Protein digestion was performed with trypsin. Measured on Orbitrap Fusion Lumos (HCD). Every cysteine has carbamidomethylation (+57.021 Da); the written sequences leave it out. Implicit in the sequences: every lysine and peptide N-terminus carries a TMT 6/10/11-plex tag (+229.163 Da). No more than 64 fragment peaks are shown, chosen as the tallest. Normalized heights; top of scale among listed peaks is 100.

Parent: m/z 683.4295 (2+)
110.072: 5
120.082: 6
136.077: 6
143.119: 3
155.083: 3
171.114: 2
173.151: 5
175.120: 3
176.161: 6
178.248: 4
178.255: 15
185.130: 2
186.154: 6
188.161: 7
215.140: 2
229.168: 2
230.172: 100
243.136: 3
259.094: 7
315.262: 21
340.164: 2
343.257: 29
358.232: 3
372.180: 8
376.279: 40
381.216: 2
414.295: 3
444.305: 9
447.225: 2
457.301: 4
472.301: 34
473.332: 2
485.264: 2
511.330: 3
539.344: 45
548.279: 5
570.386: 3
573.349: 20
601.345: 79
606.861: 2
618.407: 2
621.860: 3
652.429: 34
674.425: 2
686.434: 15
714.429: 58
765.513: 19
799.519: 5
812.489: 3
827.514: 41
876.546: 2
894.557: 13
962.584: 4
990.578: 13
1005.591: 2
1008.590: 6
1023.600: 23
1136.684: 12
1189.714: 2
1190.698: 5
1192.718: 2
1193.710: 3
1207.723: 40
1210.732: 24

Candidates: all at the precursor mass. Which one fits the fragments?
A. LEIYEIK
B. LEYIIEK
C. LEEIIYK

C, LEEIIYK.

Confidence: 0.99
Fragment matches: {"y1": 376.279, "y2": 539.344, "y3": 652.429, "y4": 765.513, "y5": 894.557, "y6": 1023.600, "b1": 343.257, "b2": 472.301, "b3": 601.345, "b4": 714.429, "b5": 827.514, "b6": 990.578, "y5-H2O": 876.546, "y6-H2O": 1005.591, "a1": 315.262, "a2": 444.305, "a3": 573.349, "a4": 686.434, "a5": 799.519, "a6": 962.584, "p-H2O++": 674.425, "int EI-CO": 215.140, "int EI": 243.136, "int EE": 259.094, "int EEI": 372.180, "int EEII": 485.264, "immonium Y": 136.077, "cleaved tag": 230.172}